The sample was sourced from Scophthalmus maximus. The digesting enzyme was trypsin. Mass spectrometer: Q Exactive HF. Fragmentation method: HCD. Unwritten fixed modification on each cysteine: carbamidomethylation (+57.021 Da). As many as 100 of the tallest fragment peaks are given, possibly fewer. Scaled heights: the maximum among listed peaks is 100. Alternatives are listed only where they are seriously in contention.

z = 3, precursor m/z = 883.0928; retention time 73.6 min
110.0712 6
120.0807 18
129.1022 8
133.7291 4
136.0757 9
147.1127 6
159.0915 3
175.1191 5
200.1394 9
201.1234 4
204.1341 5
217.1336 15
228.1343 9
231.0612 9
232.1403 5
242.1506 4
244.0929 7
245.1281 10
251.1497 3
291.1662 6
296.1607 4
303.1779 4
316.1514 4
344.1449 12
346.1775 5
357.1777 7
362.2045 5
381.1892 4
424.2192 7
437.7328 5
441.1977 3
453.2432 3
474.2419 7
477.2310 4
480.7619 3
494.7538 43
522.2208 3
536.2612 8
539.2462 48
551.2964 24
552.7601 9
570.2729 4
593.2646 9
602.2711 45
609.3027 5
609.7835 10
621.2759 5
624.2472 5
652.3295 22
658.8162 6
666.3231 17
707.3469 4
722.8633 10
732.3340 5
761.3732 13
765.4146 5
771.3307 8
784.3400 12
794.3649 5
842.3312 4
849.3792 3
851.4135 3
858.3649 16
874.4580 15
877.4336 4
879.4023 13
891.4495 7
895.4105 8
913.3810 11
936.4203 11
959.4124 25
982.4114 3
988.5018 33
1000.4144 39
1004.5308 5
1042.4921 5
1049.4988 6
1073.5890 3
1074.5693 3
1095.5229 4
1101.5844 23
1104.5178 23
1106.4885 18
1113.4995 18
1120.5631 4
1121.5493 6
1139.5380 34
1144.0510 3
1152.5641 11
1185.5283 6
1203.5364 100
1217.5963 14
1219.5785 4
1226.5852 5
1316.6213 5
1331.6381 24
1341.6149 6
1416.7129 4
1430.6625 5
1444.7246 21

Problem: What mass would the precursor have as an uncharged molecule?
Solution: By the relation M = (m/z − 1.00728) × 3, M is 2646.257 Da.

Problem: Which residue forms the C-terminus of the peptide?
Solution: Residue: lysine (K).

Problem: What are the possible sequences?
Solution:
1. DDIPPGHFPGAINLPFTSFM[Oxidation]DASGK, probability 99%

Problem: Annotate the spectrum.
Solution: [(1203.5364, "y11"), (602.2711, "y11++"), (1139.5380, "y11-CH4SO"), (959.4124, "y9"), (1331.6381, "b13"), (1104.5178, "b11"), (1444.7246, "b14"), (1106.4885, "y10"), (120.0807, "immonium F"), (666.3231, "b13++"), (858.3649, "y8"), (217.1336, "internal-FP-CO"), (1217.5963, "b12"), (879.4023, "b8"), (344.1449, "b3"), (1152.5641, "y22++"), (245.1281, "internal-FP"), (722.8633, "b14++"), (593.2646, "y11-H2O++"), (231.0612, "b2"), (200.1394, "internal-IN-CO"), (552.7601, "b11++"), (228.1343, "internal-IN"), (129.1022, "y1-H2O"), (895.4105, "y9-CH4SO"), (536.2612, "internal-PPGHF"), (771.3307, "y7"), (291.1662, "y3"), (658.8162, "y12++"), (1185.5283, "y11-H2O"), (147.1127, "y1"), (110.0712, "immonium H"), (794.3649, "y8-CH4SO"), (1042.4921, "y10-CH4SO"), (346.1775, "internal-PFT"), (609.3027, "b12++"), (362.2045, "y4"), (204.1341, "y2"), (732.3340, "b7"), (1316.6213, "y12"), (1430.6625, "y13"), (570.2729, "y11-CH4SO++"), (1120.5631, "y22-CH4SO++"), (242.1506, "internal-GAI"), (477.2310, "y5"), (316.1514, "a3"), (1095.5229, "y21-NH3++"), (441.1977, "b4"), (1144.0510, "y22-NH3++"), (453.2432, "internal-PGAIN")]

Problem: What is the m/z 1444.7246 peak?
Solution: m/z 1444.7246: b14, the first 14 residues (DDIPPGHFPGAINL), charge 1+.

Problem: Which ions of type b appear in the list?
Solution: b2, b3, b4, b7, b8, b11, b12, b13 and b14.

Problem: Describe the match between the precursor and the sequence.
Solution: Error +5.3 ppm vs. calculated m/z 883.0881.